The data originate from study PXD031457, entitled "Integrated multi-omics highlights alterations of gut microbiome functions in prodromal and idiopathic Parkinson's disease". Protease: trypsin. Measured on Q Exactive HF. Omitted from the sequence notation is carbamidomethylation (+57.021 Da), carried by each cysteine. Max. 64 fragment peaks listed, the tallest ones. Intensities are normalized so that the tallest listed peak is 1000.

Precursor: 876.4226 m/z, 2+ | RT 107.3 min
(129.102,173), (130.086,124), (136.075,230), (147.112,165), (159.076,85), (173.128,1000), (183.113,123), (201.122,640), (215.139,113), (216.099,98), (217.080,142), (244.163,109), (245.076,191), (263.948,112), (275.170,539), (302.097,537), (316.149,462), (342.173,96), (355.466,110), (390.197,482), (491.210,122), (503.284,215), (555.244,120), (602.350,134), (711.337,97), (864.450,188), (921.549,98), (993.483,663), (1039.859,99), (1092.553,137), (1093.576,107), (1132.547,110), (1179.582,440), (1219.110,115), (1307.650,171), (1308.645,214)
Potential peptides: {"SLDEGASVEFDVIDGAK": 0.99}
Modified residues: none
Monoisotopic mass: 1750.8261 Da
Precursor error: +2.6 ppm
Matched intensity: 84%
Cleavages seen: 12 of 16
Order taken from the database: S1-L2, G5-A6, F10-D11, G15-A16
Fragment annotation: 129.102 y1-H2O, 130.086 y1-NH3, 147.112 y1, 159.076 internal AS, 173.128 a2, 183.113 b2-H2O, 201.122 b2, 216.099 internal GAS, 217.080 internal DE-CO, 245.076 internal DE, 275.170 y3, 302.097 internal DEG, 316.149 b3, 390.197 y4, 491.210 internal VEFD, 503.284 y5, 555.244 b6-H2O, 602.350 y6, 864.450 y8, 993.483 y9, 1092.553 y10, 1179.582 y11, 1307.650 y13, 1308.645 y13 isotope